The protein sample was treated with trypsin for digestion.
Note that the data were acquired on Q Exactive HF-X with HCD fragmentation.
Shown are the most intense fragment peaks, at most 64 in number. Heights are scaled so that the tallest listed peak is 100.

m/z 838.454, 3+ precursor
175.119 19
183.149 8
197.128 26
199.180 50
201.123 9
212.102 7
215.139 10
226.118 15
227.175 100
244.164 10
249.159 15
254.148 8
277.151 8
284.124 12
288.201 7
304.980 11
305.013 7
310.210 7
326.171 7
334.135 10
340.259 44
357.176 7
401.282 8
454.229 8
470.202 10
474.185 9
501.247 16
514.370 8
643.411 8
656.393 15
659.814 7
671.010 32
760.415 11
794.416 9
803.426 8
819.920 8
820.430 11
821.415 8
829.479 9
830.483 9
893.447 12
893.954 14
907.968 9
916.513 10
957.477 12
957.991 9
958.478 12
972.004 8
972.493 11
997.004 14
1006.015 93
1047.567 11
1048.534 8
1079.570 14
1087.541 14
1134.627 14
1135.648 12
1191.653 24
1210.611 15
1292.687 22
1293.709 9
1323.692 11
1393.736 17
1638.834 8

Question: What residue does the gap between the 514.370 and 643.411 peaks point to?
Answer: The gap comes to 129.041. The residue that fits is glutamate (E), residue mass 129.043.

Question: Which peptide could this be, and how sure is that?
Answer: LLLYPGAFNMTTGPAHWELLIR [0.99]

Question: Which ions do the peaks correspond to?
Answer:
* 227.175 = b2
* 1006.015 = y18++
* 199.180 = a2
* 340.259 = b3
* 1191.653 = y10
* 1292.687 = y11
* 175.119 = y1
* 1393.736 = y12
* 249.159 = internal LY-CO
* 226.118 = internal PGA
* 1087.541 = y19++
* 893.954 = y15++ isotope
* 997.004 = y18-H2O++
* 1134.627 = y9
* 893.447 = y15++
* 957.477 = y17++
* 830.483 = y6 isotope
* 829.479 = y6
* 819.920 = y14++
* 1048.534 = b19-NH3++
* 643.411 = y5
* 401.282 = y3
* 1638.834 = y14
* 277.151 = internal LY
* 514.370 = y4
* 288.201 = y2
* 357.176 = internal TTGP

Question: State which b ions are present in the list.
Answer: b2 and b3.

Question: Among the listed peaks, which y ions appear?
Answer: y1, y2, y3, y4, y5, y6, y9, y10, y11, y12, y14, y15, y17, y18 and y19.

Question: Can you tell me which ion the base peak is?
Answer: m/z 227.175, ion b2, the first 2 residues (LL), charge 1+.